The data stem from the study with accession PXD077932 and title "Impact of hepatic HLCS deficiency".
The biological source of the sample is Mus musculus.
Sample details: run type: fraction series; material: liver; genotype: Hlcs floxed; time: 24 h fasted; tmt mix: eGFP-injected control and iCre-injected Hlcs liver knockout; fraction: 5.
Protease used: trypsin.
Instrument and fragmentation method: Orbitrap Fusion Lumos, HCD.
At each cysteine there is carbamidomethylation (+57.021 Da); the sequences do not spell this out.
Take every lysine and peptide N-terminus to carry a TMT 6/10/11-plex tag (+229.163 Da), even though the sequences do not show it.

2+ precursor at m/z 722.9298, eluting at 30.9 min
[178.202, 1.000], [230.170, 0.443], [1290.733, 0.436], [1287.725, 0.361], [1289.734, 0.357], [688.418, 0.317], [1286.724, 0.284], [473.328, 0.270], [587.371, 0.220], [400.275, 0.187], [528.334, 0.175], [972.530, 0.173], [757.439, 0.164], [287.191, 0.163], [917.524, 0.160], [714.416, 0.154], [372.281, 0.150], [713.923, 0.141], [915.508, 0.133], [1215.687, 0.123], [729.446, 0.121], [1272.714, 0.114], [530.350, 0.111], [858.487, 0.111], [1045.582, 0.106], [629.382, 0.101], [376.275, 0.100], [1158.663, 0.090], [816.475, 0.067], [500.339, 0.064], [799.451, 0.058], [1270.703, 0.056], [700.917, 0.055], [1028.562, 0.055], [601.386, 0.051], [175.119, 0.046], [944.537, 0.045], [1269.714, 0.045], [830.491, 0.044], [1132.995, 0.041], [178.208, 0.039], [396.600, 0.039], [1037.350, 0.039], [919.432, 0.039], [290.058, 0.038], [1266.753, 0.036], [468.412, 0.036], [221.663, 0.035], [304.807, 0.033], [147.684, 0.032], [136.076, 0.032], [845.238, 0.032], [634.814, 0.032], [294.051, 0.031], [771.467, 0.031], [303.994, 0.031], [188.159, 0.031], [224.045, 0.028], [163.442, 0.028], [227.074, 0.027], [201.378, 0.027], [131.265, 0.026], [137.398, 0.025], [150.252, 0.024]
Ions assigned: y1 at 376.275; y2 at 473.328; y3 at 530.350; y4 at 587.371; y5 at 688.418; y6 at 816.475; y7 at 917.524; y8 at 1045.582; y9 at 1158.663; b1 at 287.191; b2 at 400.275; b3 at 528.334; b4 at 629.382; b5 at 757.439; b6 at 858.487; b7 at 915.508; b8 at 972.530; y6-NH3 at 799.451; y8-NH3 at 1028.562; a2 at 372.281; a3 at 500.339; a4 at 601.386; a5 at 729.446; a6 at 830.491; a8 at 944.537; parent-H2O++ at 713.923; parent-NH3++ at 714.416; intact tag at 230.170
Top hit: GLQTQTGGPK
Assignment confidence: 99%
PTMs: only the fixed ones
Error: -0.1 ppm
Bonds covered: 9 of 9
Source protein: Steroid receptor RNA activator 1 (Sra1, Q80VJ2)
Taxon: Mus musculus